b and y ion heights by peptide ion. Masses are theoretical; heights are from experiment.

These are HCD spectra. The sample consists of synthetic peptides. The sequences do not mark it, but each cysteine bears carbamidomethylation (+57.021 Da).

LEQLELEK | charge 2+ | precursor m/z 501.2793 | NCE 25
-----
peak 147.113 / 7 y1
peak 243.134 / 63 b2
peak 276.155 / 7 y2
peak 316.187 / 1 y5 2+
peak 371.193 / 13 b3
peak 380.216 / 9 y6 2+
peak 389.239 / 12 y3
peak 444.737 / 3 y7 2+
peak 484.277 / 4 b4
peak 518.282 / 16 y4
peak 613.319 / 5 b5
peak 631.366 / 31 y5
peak 726.403 / 1 b6
peak 759.425 / 100 y6
peak 855.446 / 1 b7
peak 888.467 / 36 y7
-----

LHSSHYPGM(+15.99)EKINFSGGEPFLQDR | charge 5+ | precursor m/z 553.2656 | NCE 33
-----
peak 175.119 / 24 y1
peak 251.150 / 30 b2
peak 266.148 / 7 y4 2+
peak 281.640 / 3 b5 2+
peak 290.146 / 12 y2
peak 338.182 / 2 b3
peak 363.172 / 7 b6 2+
peak 388.208 / 34 y6 2+
peak 411.698 / 1 b7 2+
peak 418.204 / 68 y3
peak 440.209 / 1 b8 2+
peak 452.730 / 3 y7 2+
peak 504.242 / 2 b13 3+
peak 513.727 / 3 b9 2+
peak 531.289 / 100 y4
peak 562.273 / 13 b5
peak 578.248 / 4 b10 2+
peak 601.282 / 4 b16 3+
peak 620.290 / 9 b17 3+
peak 642.296 / 6 b11 2+
peak 663.304 / 14 b18 3+
peak 678.357 / 38 y5
peak 695.655 / 2 b19 3+
peak 698.838 / 3 b12 2+
peak 725.337 / 22 b6
peak 734.349 / 6 y19 3+
peak 755.859 / 4 b13 2+
peak 775.410 / 18 y6
peak 829.393 / 2 b14 2+
peak 872.909 / 2 b15 2+
peak 901.420 / 2 b16 2+
peak 904.452 / 3 y7
peak 929.931 / 6 b17 2+
peak 994.452 / 7 b18 2+
-----

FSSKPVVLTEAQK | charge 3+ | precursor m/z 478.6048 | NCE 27
-----
peak 147.113 / 6 y1
peak 235.108 / 13 b2
peak 275.171 / 5 y2
peak 288.653 / 8 y5 2+
peak 323.682 / 5 b6 2+
peak 345.195 / 10 y6 2+
peak 346.208 / 19 y3
peak 373.216 / 9 b7 2+
peak 394.729 / 1 y7 2+
peak 429.758 / 3 b8 2+
peak 450.235 / 3 b4
peak 475.251 / 25 y4
peak 480.282 / 2 b9 2+
peak 492.790 / 10 y9 2+
peak 547.287 / 1 b5
peak 556.837 / 4 y10 2+
peak 576.299 / 100 y5
peak 600.353 / 10 y11 2+
peak 643.869 / 36 y12 2+
peak 646.356 / 44 b6
peak 689.383 / 66 y6
peak 745.424 / 59 b7
peak 788.451 / 11 y7
peak 858.508 / 7 b8
peak 887.520 / 1 y8
peak 959.556 / 1 b9
peak 984.572 / 24 y9
-----

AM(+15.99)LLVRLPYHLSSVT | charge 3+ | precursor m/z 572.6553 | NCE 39
-----
peak 110.071 / 100 H immonium
peak 120.066 / 51 y1
peak 219.080 / 29 b2
peak 219.134 / 5 y2
peak 332.164 / 12 b3
peak 350.712 / 3 b6 2+
peak 407.254 / 3 b7 2+
peak 445.248 / 1 b4
peak 455.781 / 2 b8 2+
peak 537.312 / 2 b9 2+
peak 605.842 / 18 b10 2+
peak 662.384 / 5 b11 2+
peak 700.417 / 5 b6
peak 705.900 / 2 b12 2+
peak 813.502 / 5 b7
peak 1073.618 / 32 b9
peak 1210.677 / 2 b10
-----

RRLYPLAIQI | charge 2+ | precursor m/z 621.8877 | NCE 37
-----
peak 132.102 / 6 y1
peak 260.160 / 16 y2
peak 313.210 / 4 b2
peak 343.708 / 18 b5 2+
peak 373.245 / 1 y3
peak 400.250 / 49 b6 2+
peak 426.294 / 2 b3
peak 435.769 / 100 b7 2+
peak 444.282 / 1 y4
peak 492.311 / 36 b8 2+
peak 556.340 / 34 b9 2+
peak 589.357 / 7 b4
peak 654.419 / 2 y6
peak 686.410 / 4 b5
peak 799.494 / 13 b6
peak 870.531 / 44 b7
peak 983.615 / 16 b8
peak 1086.667 / 2 y9
peak 1111.673 / 2 b9
-----

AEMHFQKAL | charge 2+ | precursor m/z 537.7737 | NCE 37
-----
peak 132.102 / 85 y1
peak 201.087 / 100 b2
peak 203.139 / 45 y2
peak 331.234 / 38 y3
peak 372.214 / 14 y6 2+
peak 469.186 / 79 b4
peak 606.361 / 17 y5
peak 616.255 / 45 b5
peak 744.313 / 54 b6
-----

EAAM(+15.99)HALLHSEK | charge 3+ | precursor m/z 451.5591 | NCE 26
-----
peak 147.113 / 34 y1
peak 201.087 / 10 b2
peak 250.627 / 50 y4 2+
peak 276.155 / 6 y2
peak 307.169 / 17 y5 2+
peak 363.187 / 54 y3
peak 363.711 / 14 y6 2+
peak 399.229 / 31 y7 2+
peak 467.759 / 100 y8 2+
peak 495.745 / 2 b9 2+
peak 500.246 / 70 y4
peak 539.261 / 4 b10 2+
peak 541.277 / 35 y9 2+
peak 576.795 / 80 y10 2+
peak 603.782 / 32 b11 2+
peak 612.314 / 29 y11 2+
peak 613.330 / 46 y5
peak 627.255 / 2 b6
peak 726.414 / 21 y6
peak 740.340 / 2 b7
peak 797.452 / 16 y7
peak 934.510 / 8 y8
-----

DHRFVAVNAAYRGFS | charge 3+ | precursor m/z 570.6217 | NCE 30
-----
peak 106.050 / 12 y1
peak 205.101 / 3 b3 2+
peak 253.093 / 8 b2
peak 253.118 / 2 y2
peak 278.635 / 10 b4 2+
peak 328.169 / 42 b5 2+
peak 350.674 / 1 y6 2+
peak 363.688 / 100 b6 2+
peak 386.193 / 2 y7 2+
peak 409.194 / 5 b3
peak 413.222 / 43 b7 2+
peak 443.214 / 2 y8 2+
peak 466.241 / 7 y4
peak 470.243 / 69 b8 2+
peak 505.762 / 25 b9 2+
peak 541.281 / 2 b10 2+
peak 556.263 / 9 b4
peak 629.304 / 60 y5
peak 655.331 / 18 b5
peak 700.341 / 71 y6
peak 726.368 / 75 b6
peak 729.373 / 10 b13 2+
peak 729.386 / 10 y13 2+
peak 771.378 / 51 y7
peak 802.908 / 4 b14 2+
peak 825.437 / 29 b7
peak 885.421 / 69 y8
peak 939.480 / 8 b8
peak 984.490 / 8 y9
peak 1010.517 / 3 b9
peak 1055.527 / 4 y10
-----

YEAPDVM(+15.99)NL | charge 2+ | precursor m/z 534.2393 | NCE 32
-----
peak 132.102 / 43 y1
peak 246.145 / 32 y2
peak 293.113 / 100 b2
peak 364.150 / 38 b3
peak 393.180 / 11 y3
peak 576.230 / 21 b5
peak 675.298 / 71 b6
peak 704.328 / 14 y6
peak 822.334 / 13 b7
-----

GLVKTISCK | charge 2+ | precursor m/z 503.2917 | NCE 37
-----
peak 147.113 / 25 y1
peak 171.113 / 56 b2
peak 270.181 / 8 b3
peak 307.143 / 39 y2
peak 368.705 / 21 y6 2+
peak 394.175 / 86 y3
peak 398.276 / 4 b4
peak 418.239 / 8 y7 2+
peak 474.781 / 3 y8 2+
peak 499.324 / 11 b5
peak 507.260 / 32 y4
peak 608.307 / 100 y5
peak 612.408 / 4 b6
peak 699.440 / 3 b7
peak 736.402 / 74 y6
peak 835.471 / 28 y7
-----